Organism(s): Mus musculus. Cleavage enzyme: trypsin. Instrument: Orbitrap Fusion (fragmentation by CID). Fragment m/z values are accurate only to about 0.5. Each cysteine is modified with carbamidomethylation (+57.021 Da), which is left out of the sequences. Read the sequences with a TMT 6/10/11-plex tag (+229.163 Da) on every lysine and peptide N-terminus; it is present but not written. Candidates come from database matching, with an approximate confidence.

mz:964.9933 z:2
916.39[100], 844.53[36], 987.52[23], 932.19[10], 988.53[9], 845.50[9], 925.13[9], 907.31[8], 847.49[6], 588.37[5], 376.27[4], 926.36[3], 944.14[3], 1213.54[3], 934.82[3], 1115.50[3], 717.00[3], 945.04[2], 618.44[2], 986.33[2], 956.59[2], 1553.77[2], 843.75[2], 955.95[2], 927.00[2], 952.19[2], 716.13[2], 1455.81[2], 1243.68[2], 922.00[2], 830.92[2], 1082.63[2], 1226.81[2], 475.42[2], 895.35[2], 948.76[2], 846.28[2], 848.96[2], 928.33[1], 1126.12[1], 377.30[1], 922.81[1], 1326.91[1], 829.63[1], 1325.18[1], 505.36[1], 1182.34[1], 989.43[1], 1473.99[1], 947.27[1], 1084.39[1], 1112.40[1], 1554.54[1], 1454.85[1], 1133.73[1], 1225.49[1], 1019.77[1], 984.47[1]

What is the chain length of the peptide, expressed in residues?
It has 13 residues.

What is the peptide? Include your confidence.
SSAIQMGT(ph)PELEK
Match confidence: 0.99

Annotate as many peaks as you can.
916.39: p-H3PO4^2+, 844.53: y5, 987.52: b8-H3PO4, 988.53: b8-H3PO4 isotope, 845.50: y5 isotope, 847.49: b6, 588.37: b4, 1115.50: y8-H3PO4, 618.44: y3, 1553.77: b12, 955.95: p-H2O^2+, 1455.81: b12-H3PO4, 1243.68: y9-H3PO4, 505.36: y2

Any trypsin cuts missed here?
No site was missed.

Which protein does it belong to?
A-kinase anchor protein 5 (Akap5, D3YVF0), residues 213 to 225.